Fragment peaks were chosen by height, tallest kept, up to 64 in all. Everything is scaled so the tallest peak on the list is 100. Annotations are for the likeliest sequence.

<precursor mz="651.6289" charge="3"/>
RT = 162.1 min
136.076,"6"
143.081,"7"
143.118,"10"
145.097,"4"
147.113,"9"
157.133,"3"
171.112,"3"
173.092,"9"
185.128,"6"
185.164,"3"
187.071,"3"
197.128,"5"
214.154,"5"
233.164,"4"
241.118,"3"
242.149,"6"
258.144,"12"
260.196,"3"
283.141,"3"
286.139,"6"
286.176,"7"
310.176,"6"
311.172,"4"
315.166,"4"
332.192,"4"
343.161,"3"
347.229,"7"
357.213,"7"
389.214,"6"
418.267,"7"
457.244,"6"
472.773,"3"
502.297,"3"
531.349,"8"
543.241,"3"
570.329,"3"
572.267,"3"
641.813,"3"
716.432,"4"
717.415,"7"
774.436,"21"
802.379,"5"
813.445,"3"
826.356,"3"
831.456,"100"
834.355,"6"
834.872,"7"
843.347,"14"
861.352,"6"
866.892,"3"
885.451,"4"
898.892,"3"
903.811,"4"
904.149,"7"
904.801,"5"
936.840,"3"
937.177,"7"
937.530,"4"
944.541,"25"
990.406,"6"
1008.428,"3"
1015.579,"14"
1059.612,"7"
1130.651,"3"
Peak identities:
| m/z | ion |
|---|---|
| 136.08 | Imm-Y |
| 147.11 | y(1) |
| 258.14 | a(2) |
| 286.14 | b(2) |
| 310.18 | y(2) |
| 457.24 | y(3) |
| 570.33 | y(4) |
| 866.89 | y(13)-64^2+ |
| 885.45 | y(6) |
| 898.89 | y(13)^2+ |
Proposed peptide: (cam)-VEDDYNKM(ox)WEIFYK
Conf.: possible
Observed mass: 1951.865 Da

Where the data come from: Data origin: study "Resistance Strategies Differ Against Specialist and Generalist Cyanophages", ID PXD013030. Conditions of this sample: organism: Synechococcus; treatment: cyanophage infection. Proteolytic enzyme: trypsin. Measured on Q Exactive (HCD).